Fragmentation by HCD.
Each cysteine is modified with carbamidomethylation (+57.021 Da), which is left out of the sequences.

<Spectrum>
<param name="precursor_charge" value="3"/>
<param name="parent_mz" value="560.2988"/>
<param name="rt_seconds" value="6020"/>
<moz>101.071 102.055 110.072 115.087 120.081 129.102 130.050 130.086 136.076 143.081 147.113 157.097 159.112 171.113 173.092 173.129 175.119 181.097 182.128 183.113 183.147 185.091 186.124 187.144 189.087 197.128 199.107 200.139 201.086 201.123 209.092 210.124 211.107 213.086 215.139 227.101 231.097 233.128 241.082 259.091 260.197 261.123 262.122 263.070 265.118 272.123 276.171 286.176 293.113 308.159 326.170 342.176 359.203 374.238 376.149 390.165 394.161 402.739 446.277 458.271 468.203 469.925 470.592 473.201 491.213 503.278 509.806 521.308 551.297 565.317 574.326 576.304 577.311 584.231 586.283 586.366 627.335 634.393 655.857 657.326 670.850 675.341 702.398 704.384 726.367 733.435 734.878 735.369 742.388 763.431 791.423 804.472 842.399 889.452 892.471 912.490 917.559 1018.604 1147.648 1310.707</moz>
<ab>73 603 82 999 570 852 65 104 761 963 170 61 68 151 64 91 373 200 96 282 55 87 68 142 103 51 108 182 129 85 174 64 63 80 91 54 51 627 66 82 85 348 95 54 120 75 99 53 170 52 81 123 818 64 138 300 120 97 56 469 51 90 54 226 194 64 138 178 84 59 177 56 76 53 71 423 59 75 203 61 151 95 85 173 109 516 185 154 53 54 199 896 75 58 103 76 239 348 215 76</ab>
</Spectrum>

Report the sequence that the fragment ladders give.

Taking the precursor at m/z 560.2988 with its charge of 3+, we get a neutral mass of 1677.875 Da.

y ions read from the C-terminal end; the starting point is water plus a proton (19.018):
y1 175.119: +156.101 = R
y3 359.203: +184.084 = a gap that may be P + S (this step gives no order)
y4 458.271: +99.068 = V
y5 586.366: +128.095 = K
y6 733.435: +147.069 = F
y7 804.472: +71.037 = A
y8 917.559: +113.087 = L/I
y9 1018.604: +101.045 = T
y10 1147.648: +129.044 = E
y11 1310.707: +163.059 = Y
Intact peptide (MH+) less the final y ion: 368.17 = a gap that this step does not resolve

The b-ion series, read from the N-terminus, with a start of 1.007 (one proton):
b2 143.081: +142.074 = a mass that would fit A + A
b3 272.123: +129.042 = E

b 272.123 plus y 1310.707 differs from the neutral mass plus two protons by 97.06 = P

These singly charged ions give only part of the sequence: [gap 142.074]EPYETLAFKV[gap 184.084]R. L is written for L/I.

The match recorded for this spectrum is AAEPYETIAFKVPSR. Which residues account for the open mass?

Gap 142.074 -> AA (142.074)
Gap 184.084 -> PS (184.085)
Whole peptide: calculated 1677.873 Da, measured 1677.875.

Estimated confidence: 99%
Fragment annotation:
115.087 → a2
143.081 → b2
804.472 → y7
359.203 → y3
136.076 → imm. Y
233.128 → internal PY-28
102.055 → imm. E
120.081 → imm. F
733.435 → y6
458.271 → y4
586.366 → y5
175.119 → y1
261.123 → internal PY
1018.604 → y9
390.165 → internal EPY
917.559 → y8
1147.648 → y10
655.857 → y11^2+
491.213 → internal PYET
574.326 → y10^2+
209.092 → internal EP-18
704.384 → y12^2+
293.113 → internal YE
187.144 → internal TI-28
376.149 → internal YET-18
509.806 → y9^2+
201.086 → internal AE
342.176 → y3-17
394.161 → internal YET
265.118 → internal YE-28
199.107 → internal EP-28
276.171 → internal FK
402.739 → y7^2+
215.139 → internal TI
469.925 → y12^3+
185.091 → internal PS
213.086 → internal ET-18
1310.707 → y11
272.123 → b3
173.092 → internal AE-28
157.097 → internal PS-28
565.317 → y10-18^2+
446.277 → internal AFKV
227.101 → internal EP
286.176 → internal TIA
231.097 → internal ET
197.128 → internal VP